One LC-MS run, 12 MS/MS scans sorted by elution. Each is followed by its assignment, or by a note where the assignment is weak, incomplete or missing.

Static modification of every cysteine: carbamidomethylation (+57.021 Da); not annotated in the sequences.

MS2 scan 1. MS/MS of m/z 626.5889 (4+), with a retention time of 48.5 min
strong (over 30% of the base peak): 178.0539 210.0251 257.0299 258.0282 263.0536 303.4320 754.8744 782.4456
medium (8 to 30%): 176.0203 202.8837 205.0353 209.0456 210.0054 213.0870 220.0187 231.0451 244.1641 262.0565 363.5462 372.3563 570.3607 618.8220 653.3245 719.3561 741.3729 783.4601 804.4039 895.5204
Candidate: KLTVQPDIVANSPSTSHREPTPK picked at isotope +1 (prob. 90%)
Theoretical neutral mass: 2501.3238 Da; Source protein: histone acetyltransferase (Dvir\GJ21898, B4LPD8); Protein's organism: Drosophila virilis; Order not shown by the fragments: K1-Q5, P6-D7, N11-S12, P13-T21, P22-K23
Assigned peaks: {"y2": 244.1641, "b5": 570.3607, "y11++": 618.8220, "y12-H2O++": 653.3245, "y13++": 719.3561, "y14++": 754.8744, "b7": 782.4456, "y15++": 804.4039, "b8": 895.5204}

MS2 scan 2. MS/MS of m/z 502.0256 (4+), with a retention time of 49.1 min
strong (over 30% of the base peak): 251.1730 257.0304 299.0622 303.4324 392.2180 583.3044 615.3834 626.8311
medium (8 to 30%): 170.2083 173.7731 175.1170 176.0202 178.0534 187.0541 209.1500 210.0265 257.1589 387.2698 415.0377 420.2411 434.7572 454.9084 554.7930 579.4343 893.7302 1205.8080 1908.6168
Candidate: RYTKPHIGPDSHLDLVR picked at isotope +1 (prob. 90%)
Theoretical neutral mass: 2003.0701 Da; Source protein: Exosome complex component 10 homolog (Dvir\GJ23053, B4M173); Protein's organism: Drosophila virilis; Order not shown by the fragments: R1-H6, G8-D10, L13-D14, L15-V16
Assigned peaks: {"y1": 175.1170, "y2-NH3": 257.1589, "y3": 387.2698, "b6++": 392.2180, "y7++": 420.2411, "y10++": 554.7930, "b10++": 583.3044, "y5": 615.3834, "b11++": 626.8311}

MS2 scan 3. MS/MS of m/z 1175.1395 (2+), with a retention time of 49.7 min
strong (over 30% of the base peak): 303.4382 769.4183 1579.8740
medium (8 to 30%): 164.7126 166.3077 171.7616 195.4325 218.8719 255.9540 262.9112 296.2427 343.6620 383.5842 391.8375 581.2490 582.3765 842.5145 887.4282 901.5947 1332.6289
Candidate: KLAQAAADPSKPDQQLAAVQAAR picked at isotope +1 (prob. 60%)
Assigned peaks: {"b8": 769.4183, "y15": 1579.8740}

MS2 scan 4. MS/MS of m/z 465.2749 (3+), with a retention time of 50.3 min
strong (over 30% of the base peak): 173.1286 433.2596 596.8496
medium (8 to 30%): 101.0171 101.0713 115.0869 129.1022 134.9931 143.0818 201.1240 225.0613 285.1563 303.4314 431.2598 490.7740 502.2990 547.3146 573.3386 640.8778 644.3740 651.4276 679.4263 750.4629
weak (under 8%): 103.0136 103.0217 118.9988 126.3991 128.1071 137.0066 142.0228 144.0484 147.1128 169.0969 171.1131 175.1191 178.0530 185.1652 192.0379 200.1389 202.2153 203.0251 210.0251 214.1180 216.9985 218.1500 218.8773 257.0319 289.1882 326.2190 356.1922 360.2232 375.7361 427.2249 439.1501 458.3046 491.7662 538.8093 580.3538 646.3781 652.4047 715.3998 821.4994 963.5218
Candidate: TVVIDGRGHLLGR picked at isotope +1 (prob. 99%)
Theoretical neutral mass: 1391.7997 Da; Source protein: Large ribosomal subunit protein uL13 (Dvir\GJ11043, B4M520); Protein's organism: Drosophila virilis; Order not shown by the fragments: G6-H9, L10-G12
Assigned peaks: {"internal LG": 171.1131, "a2": 173.1286, "y1": 175.1191, "b2": 201.1240, "y12+++": 431.2598, "y8++": 433.2596, "y4": 458.3046, "y9++": 490.7740, "y10++": 547.3146, "y11++": 596.8496, "y12++": 646.3781, "y9-NH3": 963.5218}

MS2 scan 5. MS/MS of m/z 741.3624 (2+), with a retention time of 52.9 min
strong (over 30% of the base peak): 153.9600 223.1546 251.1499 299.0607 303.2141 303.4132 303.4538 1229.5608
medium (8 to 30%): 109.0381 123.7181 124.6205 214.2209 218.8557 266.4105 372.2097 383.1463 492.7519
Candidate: HLALDMYMSDKR picked at isotope +2 (prob. 55%)
Assigned peaks: {"a2": 223.1546, "b2": 251.1499, "y2": 303.2141, "y10": 1229.5608}

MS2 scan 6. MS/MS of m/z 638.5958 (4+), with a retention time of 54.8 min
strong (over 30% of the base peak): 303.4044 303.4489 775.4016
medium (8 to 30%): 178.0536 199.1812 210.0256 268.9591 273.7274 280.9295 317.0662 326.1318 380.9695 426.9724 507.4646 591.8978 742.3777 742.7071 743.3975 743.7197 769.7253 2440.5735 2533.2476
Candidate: KLANM[Oxidation]DKAFNLTGELLGNLNTTR picked at isotope +1 (prob. 45%)
Assigned peaks: {"y7": 775.4016}

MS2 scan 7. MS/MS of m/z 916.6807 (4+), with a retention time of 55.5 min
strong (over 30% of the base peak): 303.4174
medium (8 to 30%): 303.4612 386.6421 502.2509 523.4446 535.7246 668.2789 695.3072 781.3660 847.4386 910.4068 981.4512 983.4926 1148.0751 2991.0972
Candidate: HSWDAALEANGGGTGSDASNASASTTAGGGAKADSLLASK picked at isotope +2 (prob. 35%); HSWDAALEAN[Deamidated]GGGTGSDASNASASTTAGGGAKADSLLASK picked at isotope +1 (prob. 10%); HSWDAALEANGGGTGSDASN[Deamidated]ASASTTAGGGAKADSLLASK picked at isotope +1 (prob. 10%)
The extra dalton could be deamidation or an isotope peak.
Assigned peaks, assuming the first: {"b6": 668.2789, "b7": 781.3660, "b8": 910.4068, "b9": 981.4512, "y26++": 1148.0751}

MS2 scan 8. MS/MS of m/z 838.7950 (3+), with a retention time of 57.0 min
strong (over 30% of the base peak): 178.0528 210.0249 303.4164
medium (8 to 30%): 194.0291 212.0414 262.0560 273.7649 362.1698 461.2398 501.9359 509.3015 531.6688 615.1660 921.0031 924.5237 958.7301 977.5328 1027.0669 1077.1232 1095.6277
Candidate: TPYVVLSGSNKTTAGISGASISKFK picked at isotope +1 (prob. 90%)
Theoretical neutral mass: 2512.3537 Da; Source protein: U4/U6.U5 tri-snRNP-associated protein 1 (Dvir\GJ17470, B4LQI3); Protein's organism: Drosophila virilis; Order not shown by the fragments: T1-Y3, S7-I16, S17-I21, S22-K25
Assigned peaks: {"b3": 362.1698, "b4": 461.2398, "y4": 509.3015, "y19++": 921.0031, "y9": 924.5237, "y20++": 977.5328, "y21++": 1027.0669}

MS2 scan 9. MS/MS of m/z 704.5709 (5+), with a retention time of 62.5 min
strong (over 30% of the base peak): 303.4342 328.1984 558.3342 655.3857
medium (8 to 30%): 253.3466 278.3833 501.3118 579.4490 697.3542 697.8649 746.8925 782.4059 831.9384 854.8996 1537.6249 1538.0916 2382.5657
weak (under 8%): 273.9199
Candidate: KYAHELIMQHAAVAVGADPTHYFLQAPGAVVGR picked at isotope +1 (prob. 60%)
Assigned peaks: {"y7++": 328.1984, "y5": 501.3118, "y6": 558.3342, "y7": 655.3857, "b12++": 697.3542, "b13++": 746.8925, "b14++": 782.4059, "b15++": 831.9384}

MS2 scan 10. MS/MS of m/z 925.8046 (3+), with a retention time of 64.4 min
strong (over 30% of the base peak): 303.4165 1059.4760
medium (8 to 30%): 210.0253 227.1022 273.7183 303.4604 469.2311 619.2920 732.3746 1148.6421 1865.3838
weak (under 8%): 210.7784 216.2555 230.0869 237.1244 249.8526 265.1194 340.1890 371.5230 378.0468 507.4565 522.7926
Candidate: TYLLNKNVTTPEIEVPDDIPESMR picked at isotope +1 (prob. 60%)
Assigned peaks: {"a2": 237.1244, "b2": 265.1194, "internal PEI": 340.1890, "internal PEIE": 469.2311, "y5": 619.2920, "y6": 732.3746, "y9": 1059.4760, "b10": 1148.6421}

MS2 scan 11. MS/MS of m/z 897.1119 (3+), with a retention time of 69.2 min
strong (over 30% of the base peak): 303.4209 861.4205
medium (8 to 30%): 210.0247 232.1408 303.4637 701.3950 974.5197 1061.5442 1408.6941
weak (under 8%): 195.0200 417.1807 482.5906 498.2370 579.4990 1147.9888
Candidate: M[Oxidation]LNSNSNFIIEPSYSICAGLIDGR picked at isotope +2 (prob. 75%)
Assigned peaks: {"y2": 232.1408, "y7": 701.3950, "y8": 861.4205, "y9": 974.5197, "y10": 1061.5442, "y13": 1408.6941}

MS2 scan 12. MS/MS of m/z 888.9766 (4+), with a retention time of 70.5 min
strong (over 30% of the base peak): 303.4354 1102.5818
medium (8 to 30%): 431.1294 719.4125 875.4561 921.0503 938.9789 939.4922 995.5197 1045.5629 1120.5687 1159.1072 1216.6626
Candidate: ALELDAERRQQPNQVAGLVDLLNESAPQLSFK picked at isotope +3 (prob. 60%)
Assigned peaks: {"y6": 719.4125, "b17++": 938.9789, "b18++": 995.5197, "b20++": 1102.5818, "y10": 1120.5687, "b21++": 1159.1072}

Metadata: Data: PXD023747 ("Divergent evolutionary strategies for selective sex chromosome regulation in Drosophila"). Derived from Drosophila virilis. Sample details: treatment: FLAG-only control pull-down; extract: anti-FLAG affinity purification, on-bead tryptic digest. Proteolysis was carried out with trypsin. How were the spectra acquired? On Q Exactive HF, using HCD.